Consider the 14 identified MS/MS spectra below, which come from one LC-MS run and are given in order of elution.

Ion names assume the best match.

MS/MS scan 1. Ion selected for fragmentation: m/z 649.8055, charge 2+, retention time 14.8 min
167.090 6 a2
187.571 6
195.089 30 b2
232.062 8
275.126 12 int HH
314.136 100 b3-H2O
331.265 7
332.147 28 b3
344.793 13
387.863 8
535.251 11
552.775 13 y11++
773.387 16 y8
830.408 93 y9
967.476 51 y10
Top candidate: HGHHGPGAQSASR (fairly high)
Intensity explained: 87% | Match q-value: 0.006 | Measured neutral mass: 1297.596 Da

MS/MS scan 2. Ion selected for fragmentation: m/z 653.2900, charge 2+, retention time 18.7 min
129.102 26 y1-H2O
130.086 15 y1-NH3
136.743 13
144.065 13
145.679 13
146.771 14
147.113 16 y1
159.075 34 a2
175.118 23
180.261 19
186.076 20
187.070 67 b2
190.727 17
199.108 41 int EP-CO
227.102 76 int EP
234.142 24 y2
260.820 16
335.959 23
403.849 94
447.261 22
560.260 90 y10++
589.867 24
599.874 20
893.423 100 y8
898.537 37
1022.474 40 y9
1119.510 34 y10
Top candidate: GEPESGEKEESK (fairly high)
Intensity explained: 61% | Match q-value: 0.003 | Protein's organism: Rattus norvegicus | Measured neutral mass: 1304.565 Da

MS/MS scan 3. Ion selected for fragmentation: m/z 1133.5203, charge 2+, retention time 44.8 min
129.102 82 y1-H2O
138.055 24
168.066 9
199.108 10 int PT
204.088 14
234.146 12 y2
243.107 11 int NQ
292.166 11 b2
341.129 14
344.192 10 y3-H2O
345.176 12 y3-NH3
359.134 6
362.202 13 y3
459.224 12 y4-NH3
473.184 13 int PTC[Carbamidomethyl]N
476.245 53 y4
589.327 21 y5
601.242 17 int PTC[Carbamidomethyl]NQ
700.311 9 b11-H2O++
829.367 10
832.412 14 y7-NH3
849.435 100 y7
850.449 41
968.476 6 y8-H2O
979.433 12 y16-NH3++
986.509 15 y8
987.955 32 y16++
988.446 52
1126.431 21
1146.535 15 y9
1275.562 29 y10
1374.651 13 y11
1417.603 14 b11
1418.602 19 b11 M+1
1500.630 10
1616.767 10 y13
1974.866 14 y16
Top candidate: YKPTC[Carbamidomethyl]NQVEC[Carbamidomethyl]HPYLNQSK (high)
Intensity explained: 74% | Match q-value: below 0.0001 | Measured neutral mass: 2265.026 Da

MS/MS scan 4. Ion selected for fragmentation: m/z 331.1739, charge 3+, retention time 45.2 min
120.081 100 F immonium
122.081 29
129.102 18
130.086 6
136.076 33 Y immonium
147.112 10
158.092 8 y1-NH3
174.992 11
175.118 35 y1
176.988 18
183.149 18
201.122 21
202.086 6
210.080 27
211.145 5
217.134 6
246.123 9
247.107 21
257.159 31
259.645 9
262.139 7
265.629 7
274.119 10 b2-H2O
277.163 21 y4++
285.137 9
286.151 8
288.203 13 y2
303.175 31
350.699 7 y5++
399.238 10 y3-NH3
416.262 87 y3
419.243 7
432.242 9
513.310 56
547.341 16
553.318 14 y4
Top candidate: QYFHQLR (high)
Intensity explained: 46% | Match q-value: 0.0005 | Protein's organism: Rattus norvegicus | Measured neutral mass: 990.500 Da

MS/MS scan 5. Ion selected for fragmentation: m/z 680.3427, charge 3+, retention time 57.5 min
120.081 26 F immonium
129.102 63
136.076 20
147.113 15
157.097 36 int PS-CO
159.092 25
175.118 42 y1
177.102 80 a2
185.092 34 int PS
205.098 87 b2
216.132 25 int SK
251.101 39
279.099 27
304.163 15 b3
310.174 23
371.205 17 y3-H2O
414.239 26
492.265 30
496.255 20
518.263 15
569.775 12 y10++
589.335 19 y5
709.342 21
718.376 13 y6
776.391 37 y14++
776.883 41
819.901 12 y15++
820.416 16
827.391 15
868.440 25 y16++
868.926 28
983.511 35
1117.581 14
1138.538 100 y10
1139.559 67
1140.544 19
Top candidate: GFVPSPTSKPEGHESLVDR (fairly high)
Intensity explained: 51% | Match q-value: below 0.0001 | Measured neutral mass: 2038.006 Da

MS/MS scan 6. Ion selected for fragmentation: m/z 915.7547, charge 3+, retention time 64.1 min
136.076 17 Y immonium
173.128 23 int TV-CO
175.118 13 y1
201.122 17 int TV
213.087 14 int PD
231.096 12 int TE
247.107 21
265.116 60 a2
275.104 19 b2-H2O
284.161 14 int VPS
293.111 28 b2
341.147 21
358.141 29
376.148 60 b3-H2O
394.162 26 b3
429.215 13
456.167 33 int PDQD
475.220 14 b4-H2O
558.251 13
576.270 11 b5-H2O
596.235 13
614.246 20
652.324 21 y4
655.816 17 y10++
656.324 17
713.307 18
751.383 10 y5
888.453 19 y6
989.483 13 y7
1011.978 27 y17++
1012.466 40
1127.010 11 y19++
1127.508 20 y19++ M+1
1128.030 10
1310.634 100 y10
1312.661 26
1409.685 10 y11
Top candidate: EYTVTEPDQDSAVPSHTHVYQWR (high)
Intensity explained: 72% | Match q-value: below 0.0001 | Protein's organism: Rattus norvegicus | Measured neutral mass: 2744.242 Da

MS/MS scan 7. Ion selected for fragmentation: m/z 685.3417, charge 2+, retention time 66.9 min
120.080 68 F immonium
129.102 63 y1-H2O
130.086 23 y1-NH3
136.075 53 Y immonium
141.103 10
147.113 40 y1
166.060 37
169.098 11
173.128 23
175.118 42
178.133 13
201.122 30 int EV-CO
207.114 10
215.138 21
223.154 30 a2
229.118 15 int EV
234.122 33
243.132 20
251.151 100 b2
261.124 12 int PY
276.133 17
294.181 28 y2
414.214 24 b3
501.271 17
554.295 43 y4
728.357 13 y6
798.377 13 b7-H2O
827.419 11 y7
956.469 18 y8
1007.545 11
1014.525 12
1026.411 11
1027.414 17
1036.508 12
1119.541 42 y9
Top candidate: LHYEVSSPYFK (high)
Intensity explained: 66% | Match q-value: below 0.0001 | Protein's organism: Rattus norvegicus | Measured neutral mass: 1368.669 Da

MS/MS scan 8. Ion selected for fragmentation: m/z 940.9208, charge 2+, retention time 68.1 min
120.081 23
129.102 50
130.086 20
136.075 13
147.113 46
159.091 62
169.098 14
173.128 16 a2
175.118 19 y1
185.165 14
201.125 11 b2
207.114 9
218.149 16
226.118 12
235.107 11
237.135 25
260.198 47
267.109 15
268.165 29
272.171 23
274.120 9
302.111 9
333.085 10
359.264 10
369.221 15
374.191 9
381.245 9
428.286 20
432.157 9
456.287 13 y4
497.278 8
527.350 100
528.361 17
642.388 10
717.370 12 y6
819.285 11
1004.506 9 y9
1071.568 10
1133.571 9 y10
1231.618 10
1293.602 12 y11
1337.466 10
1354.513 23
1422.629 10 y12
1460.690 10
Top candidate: SLEEEC[Carbamidomethyl]ESSLC[Carbamidomethyl]TPALR (fairly high)
Intensity explained: 13% | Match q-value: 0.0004 | Protein's organism: Rattus norvegicus | Measured neutral mass: 1879.827 Da

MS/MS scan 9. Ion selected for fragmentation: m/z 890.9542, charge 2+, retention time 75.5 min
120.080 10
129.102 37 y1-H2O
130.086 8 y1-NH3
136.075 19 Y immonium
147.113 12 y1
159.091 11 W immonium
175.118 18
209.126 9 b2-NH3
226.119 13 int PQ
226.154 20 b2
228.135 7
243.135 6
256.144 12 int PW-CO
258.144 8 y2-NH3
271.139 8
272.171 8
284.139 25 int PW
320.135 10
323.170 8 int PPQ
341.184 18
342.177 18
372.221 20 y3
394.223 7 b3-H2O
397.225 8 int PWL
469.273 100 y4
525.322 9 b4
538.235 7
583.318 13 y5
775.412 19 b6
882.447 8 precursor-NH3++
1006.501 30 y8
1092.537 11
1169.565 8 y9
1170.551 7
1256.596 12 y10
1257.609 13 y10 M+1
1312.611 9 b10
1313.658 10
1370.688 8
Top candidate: KPWLSYPYYNPPQK (high)
Intensity explained: 75% | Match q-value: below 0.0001 | Protein's organism: Rattus norvegicus | Measured neutral mass: 1779.894 Da

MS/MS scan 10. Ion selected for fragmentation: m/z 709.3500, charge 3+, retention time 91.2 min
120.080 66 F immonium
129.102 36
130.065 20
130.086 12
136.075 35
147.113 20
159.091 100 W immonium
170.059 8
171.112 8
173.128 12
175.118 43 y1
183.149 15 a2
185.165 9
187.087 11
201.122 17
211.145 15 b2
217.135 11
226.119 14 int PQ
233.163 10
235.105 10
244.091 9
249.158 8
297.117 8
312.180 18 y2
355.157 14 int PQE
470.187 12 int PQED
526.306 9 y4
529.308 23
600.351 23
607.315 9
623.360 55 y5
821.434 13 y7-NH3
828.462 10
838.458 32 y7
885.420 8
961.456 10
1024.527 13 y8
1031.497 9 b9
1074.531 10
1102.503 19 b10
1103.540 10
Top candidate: LPFPQEDGFAWQSPTIHR (fairly high)
Intensity explained: 56% | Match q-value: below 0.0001 | Protein's organism: Rattus norvegicus | Measured neutral mass: 2125.028 Da

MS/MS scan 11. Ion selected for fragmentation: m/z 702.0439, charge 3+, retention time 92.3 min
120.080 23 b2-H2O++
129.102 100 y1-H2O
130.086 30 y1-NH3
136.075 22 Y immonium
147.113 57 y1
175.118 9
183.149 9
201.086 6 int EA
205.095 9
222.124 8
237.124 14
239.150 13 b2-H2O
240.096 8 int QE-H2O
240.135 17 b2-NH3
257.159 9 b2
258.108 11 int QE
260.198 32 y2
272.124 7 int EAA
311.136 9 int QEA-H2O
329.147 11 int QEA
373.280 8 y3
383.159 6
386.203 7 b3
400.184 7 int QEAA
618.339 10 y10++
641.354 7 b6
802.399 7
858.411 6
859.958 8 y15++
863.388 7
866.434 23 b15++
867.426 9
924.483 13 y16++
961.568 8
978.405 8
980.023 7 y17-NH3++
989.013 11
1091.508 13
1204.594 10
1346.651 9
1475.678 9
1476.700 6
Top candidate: KQEAAILDYDRDIAEIIK (fairly high)
Intensity explained: 74% | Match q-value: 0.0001 | Measured neutral mass: 2103.110 Da

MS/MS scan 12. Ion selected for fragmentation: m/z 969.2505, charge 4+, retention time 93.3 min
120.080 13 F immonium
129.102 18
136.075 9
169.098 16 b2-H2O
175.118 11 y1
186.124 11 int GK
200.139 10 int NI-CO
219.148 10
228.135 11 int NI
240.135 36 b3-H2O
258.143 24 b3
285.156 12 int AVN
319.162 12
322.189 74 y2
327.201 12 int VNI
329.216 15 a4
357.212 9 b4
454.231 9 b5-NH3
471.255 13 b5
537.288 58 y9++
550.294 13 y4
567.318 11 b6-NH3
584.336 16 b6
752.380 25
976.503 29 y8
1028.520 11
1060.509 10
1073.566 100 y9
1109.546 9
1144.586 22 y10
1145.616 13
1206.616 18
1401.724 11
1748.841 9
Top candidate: VSAVNIVGQGKPSFC[Carbamidomethyl]TKPITC[Carbamidomethyl]KDELAPPTLDLDFR (fairly high)
Intensity explained: 77% | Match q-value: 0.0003 | Measured neutral mass: 3872.973 Da

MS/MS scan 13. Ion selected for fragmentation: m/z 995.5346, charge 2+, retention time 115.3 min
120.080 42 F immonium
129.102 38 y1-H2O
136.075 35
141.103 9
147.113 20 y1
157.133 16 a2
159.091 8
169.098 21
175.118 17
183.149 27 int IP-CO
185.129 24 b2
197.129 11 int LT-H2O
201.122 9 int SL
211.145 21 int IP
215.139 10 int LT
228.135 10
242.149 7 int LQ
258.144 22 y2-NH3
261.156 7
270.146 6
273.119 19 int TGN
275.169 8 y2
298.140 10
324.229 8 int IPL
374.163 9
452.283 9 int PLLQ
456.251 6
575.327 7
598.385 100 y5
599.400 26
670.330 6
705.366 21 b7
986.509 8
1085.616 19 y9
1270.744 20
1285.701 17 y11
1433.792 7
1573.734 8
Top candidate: ALTGNTFSLVDC[Carbamidomethyl]IPLLQK (fairly high)
Intensity explained: 67% | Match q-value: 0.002 | Protein's organism: Rattus norvegicus | Measured neutral mass: 1989.055 Da

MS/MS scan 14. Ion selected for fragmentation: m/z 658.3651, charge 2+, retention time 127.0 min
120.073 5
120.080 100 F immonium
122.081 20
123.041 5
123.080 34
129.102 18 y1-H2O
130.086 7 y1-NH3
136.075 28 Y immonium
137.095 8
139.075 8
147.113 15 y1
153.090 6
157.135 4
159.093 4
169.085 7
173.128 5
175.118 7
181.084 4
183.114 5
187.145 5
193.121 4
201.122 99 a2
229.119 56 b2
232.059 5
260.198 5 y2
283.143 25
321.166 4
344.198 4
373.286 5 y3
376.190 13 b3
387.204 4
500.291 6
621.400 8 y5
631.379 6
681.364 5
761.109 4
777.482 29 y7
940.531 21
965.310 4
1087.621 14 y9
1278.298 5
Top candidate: DLFYGVFTLIK (high)
Intensity explained: 64% | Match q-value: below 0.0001 | Protein's organism: Rattus norvegicus | Measured neutral mass: 1314.716 Da

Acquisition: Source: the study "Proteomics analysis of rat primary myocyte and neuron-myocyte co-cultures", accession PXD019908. Organism(s): Rattus norvegicus. The peptides come from proteins digested with trypsin. Spectra were acquired on Q Exactive.